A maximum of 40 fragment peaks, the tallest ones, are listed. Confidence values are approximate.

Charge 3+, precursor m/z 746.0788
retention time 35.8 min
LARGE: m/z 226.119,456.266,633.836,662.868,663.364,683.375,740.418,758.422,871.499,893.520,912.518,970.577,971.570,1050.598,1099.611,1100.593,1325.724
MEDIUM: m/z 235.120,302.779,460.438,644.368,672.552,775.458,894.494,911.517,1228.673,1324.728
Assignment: HPIKHQGLPQ[+0.9840]EVLNENLLR, probability 75%; alternatively HPIKHQ[+0.9840]GLPQEVLNENLLR, probability 10%; alternatively something unlisted, probability 15%
The peaks do not settle the modification site.
Organism: Bos taurus
Fragment ions for the first candidate: 644.368 -> y5; 758.422 -> y6 +N; 871.499 -> y7 +L; 970.577 -> y8 +V; 1099.611 -> y9 +E; 1228.673 -> y10 +Q[+0.9840]; 1325.724 -> y11 +P; 663.364 -> y11++; 235.120 -> b2 +HP; 911.517 -> b8; 456.266 -> b8++; 633.836 -> b11++ +PQ[+0.9840]E; 683.375 -> b12++ +V; 740.418 -> y6-H2O; 893.520 -> b8-H2O; 894.494 -> b8-NH3

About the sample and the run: The sample was taken from Homo sapiens. Cell lysates immunoprecipitated with S-protein agarose; eluates separated by SDS-PAGE, whole lane cut into 2-mm slices, trypsin-digested, analysed by LC-MS/MS on an Orbitrap Elite; searched with Proteome Discoverer 2.3 against human UniProt. Recorded for this sample: strain: HEK293A; material: cell lysate immunoprecipitate; extract: S-protein agarose pull-down, SDS-PAGE gel slices, trypsin digest. Enzymatic digestion was performed using trypsin. Spectra were acquired by HCD fragmentation; the instrument was LTQ Orbitrap Elite.